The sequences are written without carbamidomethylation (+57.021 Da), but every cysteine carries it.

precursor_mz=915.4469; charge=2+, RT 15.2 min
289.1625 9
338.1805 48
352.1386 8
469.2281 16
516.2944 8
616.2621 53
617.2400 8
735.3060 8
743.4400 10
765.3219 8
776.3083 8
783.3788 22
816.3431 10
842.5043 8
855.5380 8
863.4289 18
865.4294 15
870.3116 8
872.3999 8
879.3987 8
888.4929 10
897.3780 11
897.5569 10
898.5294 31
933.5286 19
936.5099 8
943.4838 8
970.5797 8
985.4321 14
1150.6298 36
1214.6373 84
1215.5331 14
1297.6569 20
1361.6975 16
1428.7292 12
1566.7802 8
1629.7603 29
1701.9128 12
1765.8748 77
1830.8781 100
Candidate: TVHMM[Oxidation]PM[Oxidation]QVQVQVNR
Chance of being right: 0.98
PTMs: oxidation on M5 and oxidation on M7
Calculated monoisotopic mass: 1828.8746 Da
Error: +2.5 ppm
Precursor neutral mass: 1828.879 Da
Peak annotations: y2 = 289.16; b3 = 338.18; b4 = 469.23; y4 = 516.29; b5 = 616.26; y10-CH4SO = 1150.63; y10 = 1214.64; b10 = 1215.53; y13 = 1629.76

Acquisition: Organisms in this study: Homo sapiens and Trypanosoma cruzi cruzi. The study develops an affinity chromatography protocol to deplete glycoproteins, albumin and immunoglobulins from mucinous pseudomyxoma peritonei tumours so that their proteome can be measured. Soft and hard mucin samples from low- and high-grade tumours were compared with control appendix and normal colon tissue by SWATH label-free quantification. The protease used was trypsin. These spectra were measured on TripleTOF 6600.